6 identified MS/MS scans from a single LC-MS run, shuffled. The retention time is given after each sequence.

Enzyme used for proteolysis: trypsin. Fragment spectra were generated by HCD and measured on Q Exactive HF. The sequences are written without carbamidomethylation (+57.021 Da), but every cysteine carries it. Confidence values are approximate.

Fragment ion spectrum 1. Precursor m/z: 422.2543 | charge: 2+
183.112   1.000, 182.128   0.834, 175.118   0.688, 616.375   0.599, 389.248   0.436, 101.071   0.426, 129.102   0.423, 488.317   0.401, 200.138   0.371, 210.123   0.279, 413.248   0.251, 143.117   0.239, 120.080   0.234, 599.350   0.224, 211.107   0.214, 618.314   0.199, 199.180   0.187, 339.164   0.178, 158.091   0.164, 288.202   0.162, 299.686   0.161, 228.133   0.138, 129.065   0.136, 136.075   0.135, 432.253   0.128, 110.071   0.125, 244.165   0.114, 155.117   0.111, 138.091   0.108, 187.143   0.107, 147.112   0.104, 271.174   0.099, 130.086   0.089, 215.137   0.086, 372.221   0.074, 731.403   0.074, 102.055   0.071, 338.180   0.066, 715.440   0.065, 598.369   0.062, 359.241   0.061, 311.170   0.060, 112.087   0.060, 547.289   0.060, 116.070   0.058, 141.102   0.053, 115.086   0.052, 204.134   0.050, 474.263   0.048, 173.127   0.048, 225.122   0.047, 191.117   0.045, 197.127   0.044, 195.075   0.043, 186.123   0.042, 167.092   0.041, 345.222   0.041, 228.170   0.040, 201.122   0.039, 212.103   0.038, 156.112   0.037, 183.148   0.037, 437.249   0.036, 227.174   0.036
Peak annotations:
  175.118 y1+
  288.202 y2+
  389.248 y3+
  488.317 y4+
  616.375 y5+
  715.440 y6+
  228.133 b2+
  158.091 y1-NH3+
  271.174 y2-NH3+
  372.221 y3-NH3+
  598.369 y5-H2O+
  599.350 y5-NH3+
  299.686 y5-H2O++
  210.123 b2-H2O+
  211.107 b2-NH3+
  338.180 b3-H2O+
  339.164 b3-NH3+
  437.249 b4-H2O+
  101.071 a1+
  200.138 a2+
  413.248 parent-H2O++
  173.127 int. VT-CO
  183.112 int. VT-H2O
  187.143 int. TL-CO
  197.127 int. TL-H2O
  201.122 int. VT
  215.137 int. TL
  112.087 immonium R-NH3
Peptide: QVQVTLR
Conf.: 99%
Eluted at 12.9 min

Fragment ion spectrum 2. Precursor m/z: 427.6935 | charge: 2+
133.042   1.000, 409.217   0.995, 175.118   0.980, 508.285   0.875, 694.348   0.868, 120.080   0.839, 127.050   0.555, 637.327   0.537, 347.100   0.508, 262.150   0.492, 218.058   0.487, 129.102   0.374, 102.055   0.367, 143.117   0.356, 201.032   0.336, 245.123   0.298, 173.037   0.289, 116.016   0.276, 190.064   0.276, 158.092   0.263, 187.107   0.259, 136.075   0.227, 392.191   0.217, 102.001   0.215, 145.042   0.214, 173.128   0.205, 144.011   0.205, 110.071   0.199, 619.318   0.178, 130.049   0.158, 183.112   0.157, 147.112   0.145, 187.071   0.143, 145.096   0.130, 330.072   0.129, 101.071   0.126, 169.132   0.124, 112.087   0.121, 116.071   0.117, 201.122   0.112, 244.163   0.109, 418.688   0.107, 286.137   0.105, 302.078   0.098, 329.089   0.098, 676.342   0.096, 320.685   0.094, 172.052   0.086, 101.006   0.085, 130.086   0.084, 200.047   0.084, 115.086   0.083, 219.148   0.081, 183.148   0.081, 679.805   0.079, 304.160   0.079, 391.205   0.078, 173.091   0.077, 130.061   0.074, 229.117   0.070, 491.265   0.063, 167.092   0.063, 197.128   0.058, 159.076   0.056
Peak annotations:
  175.118 y1+
  262.150 y2+
  409.217 y3+
  508.285 y4+
  637.327 y5+
  694.348 y6+
  218.058 b2+
  347.100 b3+
  158.092 y1-NH3+
  245.123 y2-NH3+
  391.205 y3-H2O+
  392.191 y3-NH3+
  619.318 y5-H2O+
  676.342 y6-H2O+
  200.047 b2-H2O+
  329.089 b3-H2O+
  133.042 a1+
  190.064 a2+
  418.688 parent-H2O++
  159.076 int. GE-CO
  187.071 int. GE
  201.122 int. EV-CO
  229.117 int. EV
  286.137 int. GEV
  102.055 immonium E
  112.087 immonium R-NH3
  120.080 immonium F
Peptide: CGEVFSR
Conf.: 99%
Eluted at 11.6 min

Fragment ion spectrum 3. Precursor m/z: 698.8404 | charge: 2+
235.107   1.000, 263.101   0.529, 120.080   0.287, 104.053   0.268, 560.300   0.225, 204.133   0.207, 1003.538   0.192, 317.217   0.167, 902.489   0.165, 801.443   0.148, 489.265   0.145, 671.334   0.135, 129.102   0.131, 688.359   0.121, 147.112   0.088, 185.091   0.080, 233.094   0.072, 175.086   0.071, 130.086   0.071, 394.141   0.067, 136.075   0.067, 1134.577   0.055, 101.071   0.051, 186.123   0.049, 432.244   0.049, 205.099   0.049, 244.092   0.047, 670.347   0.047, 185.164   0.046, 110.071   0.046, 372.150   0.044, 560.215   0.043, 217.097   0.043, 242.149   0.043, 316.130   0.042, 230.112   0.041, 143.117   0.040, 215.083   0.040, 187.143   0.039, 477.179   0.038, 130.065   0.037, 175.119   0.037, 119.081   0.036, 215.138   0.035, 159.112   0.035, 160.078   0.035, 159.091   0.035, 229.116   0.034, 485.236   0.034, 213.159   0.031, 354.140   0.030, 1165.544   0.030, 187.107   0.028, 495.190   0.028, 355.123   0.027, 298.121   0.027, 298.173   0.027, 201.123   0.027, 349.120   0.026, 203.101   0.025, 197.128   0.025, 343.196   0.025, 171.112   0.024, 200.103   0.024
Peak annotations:
  147.112 y1+
  204.133 y2+
  317.217 y3+
  432.244 y4+
  489.265 y5+
  560.300 y6+
  688.359 y7+
  801.443 y8+
  902.489 y9+
  1003.538 y10+
  1134.577 y11+
  263.101 b2+
  394.141 b3+
  495.190 b4+
  129.102 y1-H2O+
  130.086 y1-NH3+
  186.123 y2-H2O+
  187.107 y2-NH3+
  670.347 y7-H2O+
  671.334 y7-NH3+
  477.179 b4-H2O+
  235.107 a2+
  143.117 int. LG-CO
  171.112 int. LG
  185.091 int. TT-H2O
  187.143 int. TL-CO
  197.128 int. TL-H2O
  200.103 int. QA
  201.123 int. DL-CO
  203.101 int. TT
  205.099 int. MT-CO
  215.083 int. MT-H2O
  215.138 int. TL
  229.116 int. DL
  233.094 int. MT
  242.149 int. LQ
  244.092 int. AGD
  343.196 int. TLQ
  372.150 int. QAGD
  101.071 immonium Q
  104.053 immonium M
  120.080 immonium F
Peptide: DFMTTLQAGDLGK
Conf.: 99%
Eluted at 21.2 min

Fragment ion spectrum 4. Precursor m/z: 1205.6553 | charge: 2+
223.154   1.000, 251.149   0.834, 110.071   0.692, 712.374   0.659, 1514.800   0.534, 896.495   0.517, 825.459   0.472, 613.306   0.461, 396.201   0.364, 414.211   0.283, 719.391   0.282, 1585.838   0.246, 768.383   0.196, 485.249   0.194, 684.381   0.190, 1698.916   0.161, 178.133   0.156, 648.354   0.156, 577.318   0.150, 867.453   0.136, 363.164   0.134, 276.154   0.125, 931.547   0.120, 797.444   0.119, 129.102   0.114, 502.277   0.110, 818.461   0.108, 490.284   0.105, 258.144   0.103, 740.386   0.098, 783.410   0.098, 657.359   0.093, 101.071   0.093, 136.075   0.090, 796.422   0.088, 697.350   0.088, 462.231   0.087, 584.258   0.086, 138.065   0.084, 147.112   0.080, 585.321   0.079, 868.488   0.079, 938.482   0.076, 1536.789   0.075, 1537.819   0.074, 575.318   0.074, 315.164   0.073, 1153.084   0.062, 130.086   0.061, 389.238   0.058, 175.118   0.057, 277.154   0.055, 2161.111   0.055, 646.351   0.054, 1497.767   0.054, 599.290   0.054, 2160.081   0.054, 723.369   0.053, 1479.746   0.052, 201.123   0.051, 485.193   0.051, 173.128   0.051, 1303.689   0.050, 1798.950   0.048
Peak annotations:
  147.112 y1+
  276.154 y2+
  389.238 y3+
  490.284 y4+
  577.318 y5+
  648.354 y6+
  719.391 y7+
  818.461 y8+
  931.547 y9+
  1514.800 y15+
  1585.838 y16+
  1698.916 y17+
  251.149 b2+
  414.211 b3+
  485.249 b4+
  613.306 b5+
  712.374 b6+
  825.459 b7+
  896.495 b8+
  1479.746 b14+
  740.386 b14++
  129.102 y1-H2O+
  130.086 y1-NH3+
  258.144 y2-H2O+
  1497.767 y15-NH3+
  396.201 b3-H2O+
  223.154 a2+
  684.381 a6+
  277.154 int. IY
  363.164 int. YAQ
  462.231 int. YAQV
  101.071 immonium Q
  110.071 immonium H
  136.075 immonium Y
Peptide: HIYAQVIAPNGSEVLVAASTLEK
Conf.: 99%
Eluted at 20.9 min

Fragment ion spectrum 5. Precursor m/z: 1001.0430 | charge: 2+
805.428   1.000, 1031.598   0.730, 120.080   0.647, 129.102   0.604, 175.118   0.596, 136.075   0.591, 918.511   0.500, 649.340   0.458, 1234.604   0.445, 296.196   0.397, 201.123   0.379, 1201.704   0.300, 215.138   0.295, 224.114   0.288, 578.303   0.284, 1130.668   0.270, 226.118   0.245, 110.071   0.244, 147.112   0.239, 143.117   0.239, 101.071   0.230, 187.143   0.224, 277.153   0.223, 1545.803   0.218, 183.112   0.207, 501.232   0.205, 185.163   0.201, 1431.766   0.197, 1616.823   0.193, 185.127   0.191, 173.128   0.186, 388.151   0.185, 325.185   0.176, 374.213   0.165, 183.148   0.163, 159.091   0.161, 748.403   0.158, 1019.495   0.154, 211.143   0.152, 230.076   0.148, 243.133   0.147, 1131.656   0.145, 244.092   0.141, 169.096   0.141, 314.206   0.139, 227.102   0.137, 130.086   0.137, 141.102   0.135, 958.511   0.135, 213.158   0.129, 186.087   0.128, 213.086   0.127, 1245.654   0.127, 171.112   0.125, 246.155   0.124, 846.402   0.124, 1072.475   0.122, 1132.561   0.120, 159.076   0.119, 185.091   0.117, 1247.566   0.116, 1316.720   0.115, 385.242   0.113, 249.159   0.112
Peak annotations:
  175.118 y1+
  246.155 y2+
  374.213 y3+
  578.303 y5+
  649.340 y6+
  748.403 y7+
  805.428 y8+
  918.511 y9+
  1031.598 y10+
  1130.668 y11+
  1201.704 y12+
  1316.720 y13+
  1545.803 y15+
  1616.823 y16+
  201.123 b2+
  314.206 b3+
  385.242 b4+
  183.112 b2-H2O+
  296.196 b3-H2O+
  173.128 a2+
  143.117 int. AV-CO
  171.112 int. AV
  185.127 int. IA
  185.163 int. VL-CO
  187.143 int. TI-CO
  213.158 int. VL
  215.138 int. TI
  230.076 int. DN
  101.071 immonium Q
  120.080 immonium F
Peptide: VTIAADNDAVLLGVAGFQAR
Conf.: 99%
Eluted at 23.3 min

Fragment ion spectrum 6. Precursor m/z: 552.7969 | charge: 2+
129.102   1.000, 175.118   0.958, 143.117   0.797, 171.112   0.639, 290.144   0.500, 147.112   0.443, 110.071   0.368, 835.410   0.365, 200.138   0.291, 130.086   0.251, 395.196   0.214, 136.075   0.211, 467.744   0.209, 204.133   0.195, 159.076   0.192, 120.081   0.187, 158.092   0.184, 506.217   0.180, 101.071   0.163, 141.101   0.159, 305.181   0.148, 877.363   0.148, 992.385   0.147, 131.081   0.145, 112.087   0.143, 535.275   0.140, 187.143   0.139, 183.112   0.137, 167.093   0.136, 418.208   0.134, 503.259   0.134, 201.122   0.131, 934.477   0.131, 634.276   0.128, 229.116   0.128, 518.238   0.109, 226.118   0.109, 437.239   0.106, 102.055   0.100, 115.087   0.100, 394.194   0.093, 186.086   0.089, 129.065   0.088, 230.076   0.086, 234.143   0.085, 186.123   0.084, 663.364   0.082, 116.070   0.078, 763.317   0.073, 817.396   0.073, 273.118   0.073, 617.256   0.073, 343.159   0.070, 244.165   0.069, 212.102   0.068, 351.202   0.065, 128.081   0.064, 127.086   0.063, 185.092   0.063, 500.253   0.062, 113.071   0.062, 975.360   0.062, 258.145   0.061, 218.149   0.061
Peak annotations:
  147.112 y1+
  204.133 y2+
  305.181 y3+
  535.275 y5+
  663.364 y6+
  835.410 y8+
  418.208 y8++
  934.477 y9+
  467.744 y9++
  503.259 y10++
  171.112 b2+
  129.102 y1-H2O+
  130.086 y1-NH3+
  186.123 y2-H2O+
  518.238 y5-NH3+
  817.396 y8-H2O+
  143.117 a2+
  343.159 int. AVGD
  102.055 immonium E
Peptide: VAVGDKTETGK
Conf.: 99%
Eluted at 7.4 min